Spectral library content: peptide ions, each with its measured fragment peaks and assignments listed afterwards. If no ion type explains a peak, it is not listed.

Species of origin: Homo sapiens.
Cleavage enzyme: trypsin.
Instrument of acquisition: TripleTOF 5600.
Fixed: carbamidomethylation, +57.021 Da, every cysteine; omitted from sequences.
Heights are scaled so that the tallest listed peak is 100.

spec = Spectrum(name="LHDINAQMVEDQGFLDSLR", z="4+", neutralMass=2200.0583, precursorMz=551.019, peakList=[(84.044, 28, "imm E-H2O"), (86.095, 35, "imm L/I"), (175.118, 17, "y1+"), (229.118, 17, "internal DI"), (251.146, 26, "b2+"), (366.179, 41, "b3+"), (375.240, 33, "y3+"), (490.270, 59, "y4+"), (593.305, 44, "b5+"), (603.351, 100, "y5+"), (664.333, 36, "b6+"), (792.386, 50, "b7+"), (807.423, 13, "y7+"), (906.409, 14, "b8-NH3+"), (923.447, 20, "b8+"), (1161.553, 13, "y10-H2O+"), (1179.563, 20, "y10+")])
Probability correct: 0.99